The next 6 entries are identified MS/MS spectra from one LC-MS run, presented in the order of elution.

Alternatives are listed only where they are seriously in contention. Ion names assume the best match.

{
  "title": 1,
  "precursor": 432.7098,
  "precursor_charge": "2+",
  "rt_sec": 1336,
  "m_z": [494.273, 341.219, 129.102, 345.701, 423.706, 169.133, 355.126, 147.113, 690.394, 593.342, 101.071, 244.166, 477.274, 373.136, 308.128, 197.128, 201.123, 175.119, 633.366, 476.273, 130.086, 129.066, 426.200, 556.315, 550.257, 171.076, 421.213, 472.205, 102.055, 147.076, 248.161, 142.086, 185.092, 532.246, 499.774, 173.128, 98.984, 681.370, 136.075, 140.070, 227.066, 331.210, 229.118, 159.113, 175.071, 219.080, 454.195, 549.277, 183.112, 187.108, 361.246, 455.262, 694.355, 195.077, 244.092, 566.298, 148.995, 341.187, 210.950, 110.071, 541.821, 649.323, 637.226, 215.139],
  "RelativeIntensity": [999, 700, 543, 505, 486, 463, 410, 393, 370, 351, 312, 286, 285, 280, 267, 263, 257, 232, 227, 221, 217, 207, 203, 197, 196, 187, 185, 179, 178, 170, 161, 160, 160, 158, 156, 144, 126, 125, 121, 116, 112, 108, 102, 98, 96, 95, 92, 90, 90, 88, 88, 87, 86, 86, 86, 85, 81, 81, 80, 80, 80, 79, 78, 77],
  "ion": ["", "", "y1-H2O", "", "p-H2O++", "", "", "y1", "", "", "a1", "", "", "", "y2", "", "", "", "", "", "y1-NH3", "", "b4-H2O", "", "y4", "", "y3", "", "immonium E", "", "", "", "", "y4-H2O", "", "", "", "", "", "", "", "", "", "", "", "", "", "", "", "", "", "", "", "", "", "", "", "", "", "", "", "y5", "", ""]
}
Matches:
  QSVELC[+58.0055]K | 99%
Mods: carboxymethylation on C6; Monoisotopic mass: 863.4059 Da; Bond coverage: 5 of 6; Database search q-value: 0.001; Measured neutral mass: 863.405 Da
Further peaks fit a co-eluting peptide: SSPVYVGR [z=2] - 175.071 b2, 175.119 y1, 331.210 y3, 494.273 y4, 593.342 y5, 690.394 y6

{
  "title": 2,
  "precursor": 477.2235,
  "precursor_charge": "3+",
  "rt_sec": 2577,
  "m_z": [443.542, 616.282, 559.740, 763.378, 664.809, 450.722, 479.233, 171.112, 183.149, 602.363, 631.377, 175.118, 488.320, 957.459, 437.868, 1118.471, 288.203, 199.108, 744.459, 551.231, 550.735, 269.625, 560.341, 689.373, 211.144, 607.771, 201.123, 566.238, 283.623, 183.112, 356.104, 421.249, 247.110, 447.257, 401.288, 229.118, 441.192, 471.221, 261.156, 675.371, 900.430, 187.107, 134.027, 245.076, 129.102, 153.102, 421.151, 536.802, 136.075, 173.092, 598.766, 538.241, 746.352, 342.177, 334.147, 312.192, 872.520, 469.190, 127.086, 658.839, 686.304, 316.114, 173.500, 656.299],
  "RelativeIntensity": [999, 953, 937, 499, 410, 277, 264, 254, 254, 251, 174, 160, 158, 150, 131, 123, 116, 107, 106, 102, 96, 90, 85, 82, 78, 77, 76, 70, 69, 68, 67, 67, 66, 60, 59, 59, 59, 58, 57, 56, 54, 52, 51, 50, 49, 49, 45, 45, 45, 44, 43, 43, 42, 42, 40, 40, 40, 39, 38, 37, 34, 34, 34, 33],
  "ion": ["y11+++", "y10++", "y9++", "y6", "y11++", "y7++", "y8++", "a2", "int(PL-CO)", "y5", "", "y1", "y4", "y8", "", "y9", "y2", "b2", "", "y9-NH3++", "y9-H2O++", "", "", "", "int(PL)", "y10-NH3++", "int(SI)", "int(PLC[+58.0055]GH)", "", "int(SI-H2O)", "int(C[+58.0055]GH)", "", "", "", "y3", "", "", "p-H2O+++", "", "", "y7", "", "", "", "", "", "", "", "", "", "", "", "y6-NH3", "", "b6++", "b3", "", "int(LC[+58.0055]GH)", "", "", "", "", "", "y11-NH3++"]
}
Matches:
  TPLC[+58.0055]GHC[+58.0055]NSIIR | 99%
Mods: carboxymethylation on C4 and carboxymethylation on C7; Monoisotopic mass: 1428.6490 Da; Bond coverage: 11 of 11; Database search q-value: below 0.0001; Measured neutral mass: 1428.649 Da

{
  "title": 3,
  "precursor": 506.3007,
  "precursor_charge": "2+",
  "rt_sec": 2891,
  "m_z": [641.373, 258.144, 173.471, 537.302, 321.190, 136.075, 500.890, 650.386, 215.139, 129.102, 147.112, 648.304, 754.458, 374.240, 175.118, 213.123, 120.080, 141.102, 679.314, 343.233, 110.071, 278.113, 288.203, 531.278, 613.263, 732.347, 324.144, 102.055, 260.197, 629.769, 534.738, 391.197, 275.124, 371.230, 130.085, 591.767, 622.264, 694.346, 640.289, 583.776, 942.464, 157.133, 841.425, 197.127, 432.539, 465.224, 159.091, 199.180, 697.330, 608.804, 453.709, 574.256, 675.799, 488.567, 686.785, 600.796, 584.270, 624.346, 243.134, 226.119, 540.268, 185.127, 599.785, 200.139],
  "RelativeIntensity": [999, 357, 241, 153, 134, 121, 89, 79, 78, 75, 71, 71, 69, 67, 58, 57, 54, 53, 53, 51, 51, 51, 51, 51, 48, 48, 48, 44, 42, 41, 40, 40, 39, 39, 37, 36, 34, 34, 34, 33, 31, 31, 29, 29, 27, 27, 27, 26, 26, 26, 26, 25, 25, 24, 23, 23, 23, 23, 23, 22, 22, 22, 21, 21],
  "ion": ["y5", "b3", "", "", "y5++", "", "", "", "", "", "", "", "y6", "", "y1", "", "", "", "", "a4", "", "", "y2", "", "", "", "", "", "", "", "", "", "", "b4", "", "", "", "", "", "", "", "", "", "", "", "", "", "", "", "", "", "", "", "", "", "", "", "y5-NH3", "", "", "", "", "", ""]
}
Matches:
  SGLIPQQIR | 85%
Mods: none; Monoisotopic mass: 1010.5873 Da; Bond coverage: 4 of 8; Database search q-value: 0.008; Measured neutral mass: 1010.587 Da

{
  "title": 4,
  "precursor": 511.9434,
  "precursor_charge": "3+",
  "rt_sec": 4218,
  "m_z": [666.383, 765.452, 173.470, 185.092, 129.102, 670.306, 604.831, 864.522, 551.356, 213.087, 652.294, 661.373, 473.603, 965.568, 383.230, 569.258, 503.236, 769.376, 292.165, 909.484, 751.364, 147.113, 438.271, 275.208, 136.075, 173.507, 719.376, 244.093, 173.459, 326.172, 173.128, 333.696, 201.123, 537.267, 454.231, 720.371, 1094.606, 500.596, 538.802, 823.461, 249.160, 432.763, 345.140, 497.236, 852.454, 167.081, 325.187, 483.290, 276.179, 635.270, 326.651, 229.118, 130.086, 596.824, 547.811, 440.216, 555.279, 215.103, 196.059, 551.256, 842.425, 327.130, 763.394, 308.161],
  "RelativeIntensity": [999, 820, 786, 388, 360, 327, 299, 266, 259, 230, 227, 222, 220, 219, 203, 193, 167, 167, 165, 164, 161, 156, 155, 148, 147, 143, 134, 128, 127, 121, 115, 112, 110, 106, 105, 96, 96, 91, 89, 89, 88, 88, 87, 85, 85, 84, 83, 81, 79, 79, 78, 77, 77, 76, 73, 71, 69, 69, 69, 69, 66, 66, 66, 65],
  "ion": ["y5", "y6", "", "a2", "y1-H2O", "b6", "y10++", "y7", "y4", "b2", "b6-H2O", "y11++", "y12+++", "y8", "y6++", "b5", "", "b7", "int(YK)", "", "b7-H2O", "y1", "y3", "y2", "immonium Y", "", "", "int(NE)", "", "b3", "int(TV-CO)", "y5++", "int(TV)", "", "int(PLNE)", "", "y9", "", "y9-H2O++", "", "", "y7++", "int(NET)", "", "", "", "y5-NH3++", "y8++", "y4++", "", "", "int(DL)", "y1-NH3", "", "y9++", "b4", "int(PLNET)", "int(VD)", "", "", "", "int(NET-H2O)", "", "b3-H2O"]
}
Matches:
  DPLNETVVDLYKK | 98%
Mods: none; Monoisotopic mass: 1532.8086 Da; Bond coverage: 12 of 12; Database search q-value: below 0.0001; Measured neutral mass: 1532.808 Da

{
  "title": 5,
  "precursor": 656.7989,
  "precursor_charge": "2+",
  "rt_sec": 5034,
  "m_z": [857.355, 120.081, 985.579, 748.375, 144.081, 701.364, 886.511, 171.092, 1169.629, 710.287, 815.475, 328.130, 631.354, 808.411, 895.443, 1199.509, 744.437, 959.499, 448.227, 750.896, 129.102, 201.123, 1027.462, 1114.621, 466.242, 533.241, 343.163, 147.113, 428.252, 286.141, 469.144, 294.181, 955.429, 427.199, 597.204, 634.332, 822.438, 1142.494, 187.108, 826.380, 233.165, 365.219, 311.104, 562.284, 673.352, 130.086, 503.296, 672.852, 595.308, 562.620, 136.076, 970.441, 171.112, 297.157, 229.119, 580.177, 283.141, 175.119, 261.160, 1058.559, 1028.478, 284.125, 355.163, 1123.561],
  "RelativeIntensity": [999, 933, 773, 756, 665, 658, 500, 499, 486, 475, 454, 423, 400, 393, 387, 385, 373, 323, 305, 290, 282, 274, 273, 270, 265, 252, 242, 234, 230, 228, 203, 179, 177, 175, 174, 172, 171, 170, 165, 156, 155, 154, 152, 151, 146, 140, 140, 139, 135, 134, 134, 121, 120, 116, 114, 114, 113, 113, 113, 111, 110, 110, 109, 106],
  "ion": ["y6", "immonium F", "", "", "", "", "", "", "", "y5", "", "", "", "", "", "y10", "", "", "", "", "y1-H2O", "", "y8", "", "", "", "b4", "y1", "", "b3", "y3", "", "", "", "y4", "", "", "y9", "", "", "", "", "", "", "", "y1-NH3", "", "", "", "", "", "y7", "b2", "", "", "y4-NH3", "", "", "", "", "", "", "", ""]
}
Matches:
  LGDGLFLQC[+58.0055]C[+58.0055]K | 99%
Mods: carboxymethylation on C9 and carboxymethylation on C10; Monoisotopic mass: 1311.5839 Da; Bond coverage: 9 of 10; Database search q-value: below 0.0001; Measured neutral mass: 1311.583 Da
Further peaks fit a co-eluting peptide: LHGGTPANFLDVGGGATVHQVTEAFK [z=4] - 294.181 y2, 365.219 y3, 466.242 b5, 595.308 y5, 634.332 b7, 748.375 b8, 822.438 y7, 895.443 b9, 959.499 y8, 1058.559 y9, 1123.561 b11

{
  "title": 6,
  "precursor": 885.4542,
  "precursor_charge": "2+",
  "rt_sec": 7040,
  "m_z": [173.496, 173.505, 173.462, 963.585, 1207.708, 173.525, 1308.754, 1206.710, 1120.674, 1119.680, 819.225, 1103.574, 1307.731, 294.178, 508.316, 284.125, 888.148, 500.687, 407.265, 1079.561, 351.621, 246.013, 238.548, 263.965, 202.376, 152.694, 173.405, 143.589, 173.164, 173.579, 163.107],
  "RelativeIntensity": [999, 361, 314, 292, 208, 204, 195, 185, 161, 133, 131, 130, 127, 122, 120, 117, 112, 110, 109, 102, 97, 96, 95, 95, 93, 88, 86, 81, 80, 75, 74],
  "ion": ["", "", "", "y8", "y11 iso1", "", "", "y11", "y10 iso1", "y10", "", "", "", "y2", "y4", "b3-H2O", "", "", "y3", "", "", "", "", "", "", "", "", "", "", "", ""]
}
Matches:
  ETAC[+58.0055]TSGVLQTLTLFK | 90%
Mods: carboxymethylation on C4; Monoisotopic mass: 1768.8917 Da; Bond coverage: 6 of 15; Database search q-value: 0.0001; Measured neutral mass: 1768.894 Da

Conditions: Sample from Sus scrofa. The study compares the proteomes of decellularized extracellular matrix (dECM) biomaterials from two porcine tissue sources. Native vocal fold tissue, vocal fold dECM, and a commercial small intestinal submucosa dECM were each analysed in six runs. Sample details: material: vocal fold; treatment: decellularized. The protease here was trypsin. For these measurements the instrument was Orbitrap Fusion.